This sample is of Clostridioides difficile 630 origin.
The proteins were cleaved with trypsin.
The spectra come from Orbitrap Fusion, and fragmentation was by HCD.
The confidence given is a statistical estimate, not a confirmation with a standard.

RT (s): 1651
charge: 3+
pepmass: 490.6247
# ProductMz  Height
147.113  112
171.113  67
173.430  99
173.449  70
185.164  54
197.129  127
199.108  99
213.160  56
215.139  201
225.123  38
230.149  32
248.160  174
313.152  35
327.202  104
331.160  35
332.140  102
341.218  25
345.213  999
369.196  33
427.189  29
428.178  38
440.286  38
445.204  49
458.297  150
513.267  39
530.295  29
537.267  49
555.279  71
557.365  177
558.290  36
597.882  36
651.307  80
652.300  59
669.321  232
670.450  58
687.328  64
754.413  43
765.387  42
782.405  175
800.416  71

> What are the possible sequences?
ELSDKNIIVIPTK
Estimated probability: 0.99

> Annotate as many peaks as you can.
- 345.213: y3
- 669.321: b6-H2O
- 215.139: a2
- 557.365: y5
- 782.405: b7-H2O
- 248.160: y2
- 458.297: y4
- 147.113: y1
- 327.202: y3-H2O
- 199.108: internal PT
- 555.279: b5-H2O
- 800.416: b7
- 171.113: internal PT-CO
- 687.328: b6
- 670.450: y6
- 213.160: internal IV
- 185.164: internal IV-CO
- 445.204: internal SDKN
- 225.123: b2-H2O
- 440.286: y4-H2O
- 313.152: internal SDK-H2O
- 331.160: internal SDK
- 230.149: y2-H2O
- 341.218: internal NII